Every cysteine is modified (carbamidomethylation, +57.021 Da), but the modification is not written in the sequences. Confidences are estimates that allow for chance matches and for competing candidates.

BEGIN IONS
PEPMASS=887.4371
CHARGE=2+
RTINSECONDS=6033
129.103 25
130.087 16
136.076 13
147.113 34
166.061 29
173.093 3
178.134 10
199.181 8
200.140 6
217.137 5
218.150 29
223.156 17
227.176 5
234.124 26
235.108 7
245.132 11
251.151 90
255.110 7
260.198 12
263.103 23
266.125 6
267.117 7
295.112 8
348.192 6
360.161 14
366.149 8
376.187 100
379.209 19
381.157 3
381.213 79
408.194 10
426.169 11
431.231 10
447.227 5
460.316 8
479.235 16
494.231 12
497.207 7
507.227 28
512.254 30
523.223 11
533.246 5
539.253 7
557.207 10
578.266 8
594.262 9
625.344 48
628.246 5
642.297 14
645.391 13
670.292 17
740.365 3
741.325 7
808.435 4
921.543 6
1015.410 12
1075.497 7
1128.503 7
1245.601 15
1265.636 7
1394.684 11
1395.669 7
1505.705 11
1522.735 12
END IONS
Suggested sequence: LHQEDNDYINASLIK as its M+1 isotope - probable
Formula: C77H121N21O27
Matched intensity: 31%
Bond coverage: 9 of 14
Protein: Tyrosine-protein phosphatase non-receptor type 1 (PTPN1, P18031)
Species: Homo sapiens
Precursor neutral mass: 1772.860 Da (M+1 peak)
Order taken from the database: L1-H2, D5-D7, N10-A11, S12-L13
What each peak is: y1 (147.113); y2 (260.198); y4 (460.316); y6 (645.391); y8 (921.543); y11 (1265.636); y12 (1394.684); y13 (1522.735); b2 (251.151); b3 (379.209); b8 (1015.410); b9 (1128.503); y1-H2O (129.103); y1-NH3 (130.087); y13-NH3 (1505.705); a2 (223.156); immonium Y (136.076)

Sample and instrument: The material is from Homo sapiens. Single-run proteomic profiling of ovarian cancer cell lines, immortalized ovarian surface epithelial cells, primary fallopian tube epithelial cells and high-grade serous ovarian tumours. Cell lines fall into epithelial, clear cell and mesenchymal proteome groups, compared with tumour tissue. The sample: material: cell line; strain: OVCAR5. Protein digestion was performed with trypsin. Precursors were fragmented using HCD.